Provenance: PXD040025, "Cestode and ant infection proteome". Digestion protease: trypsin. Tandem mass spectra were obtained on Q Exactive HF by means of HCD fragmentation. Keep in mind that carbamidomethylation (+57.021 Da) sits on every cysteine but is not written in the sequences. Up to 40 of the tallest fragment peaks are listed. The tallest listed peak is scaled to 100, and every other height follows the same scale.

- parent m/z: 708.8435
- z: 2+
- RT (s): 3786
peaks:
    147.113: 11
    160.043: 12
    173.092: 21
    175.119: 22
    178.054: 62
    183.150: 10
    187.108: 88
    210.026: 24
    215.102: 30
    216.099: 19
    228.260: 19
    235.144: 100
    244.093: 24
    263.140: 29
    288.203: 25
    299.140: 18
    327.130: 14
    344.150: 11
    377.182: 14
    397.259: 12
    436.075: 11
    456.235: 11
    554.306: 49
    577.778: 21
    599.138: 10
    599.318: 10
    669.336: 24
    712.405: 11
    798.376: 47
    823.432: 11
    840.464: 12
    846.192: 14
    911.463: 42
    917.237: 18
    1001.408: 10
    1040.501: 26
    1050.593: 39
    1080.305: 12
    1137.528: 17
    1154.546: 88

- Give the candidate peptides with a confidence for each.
  YVNELEDHEIR [99%]

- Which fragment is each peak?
    235.144 a2
  1154.546 y9
  554.306 y4
  798.376 y6
  911.463 y7
  263.140 b2
  1040.501 y8
  288.203 y2
  244.093 internal NE
  669.336 y5
  175.119 y1
  577.778 y9^2
  216.099 internal NE-CO
  1137.528 y9-NH3
  377.182 b3
  456.235 y7^2

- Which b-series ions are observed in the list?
  b2 and b3.

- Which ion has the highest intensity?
  The ion a2 gives the peak at m/z 235.144; it corresponds to the first 2 residues (YV), charge 1+, minus CO.